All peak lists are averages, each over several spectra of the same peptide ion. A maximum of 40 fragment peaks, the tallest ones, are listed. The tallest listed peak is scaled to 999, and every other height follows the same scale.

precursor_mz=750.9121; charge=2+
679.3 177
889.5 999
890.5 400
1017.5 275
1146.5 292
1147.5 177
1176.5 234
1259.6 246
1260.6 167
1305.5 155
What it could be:
1. QLLEQPIFNGSVR (90%)
Modified residues: none
Elemental formula: C67H109N19O20
Calculated monoisotopic mass: 1499.8096 Da
Share of listed intensity explained: 88%
Peak labels:
679.3,y6+
889.5,y8+
890.5,y8+ isotope
1017.5,y9+
1146.5,y10+
1147.5,y10+ isotope
1259.6,y11+
1260.6,y11+ isotope

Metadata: Source organism: Zea mays. Acquired with HCD fragmentation. Fragments were measured at unit resolution, so match them within 0.5 m/z.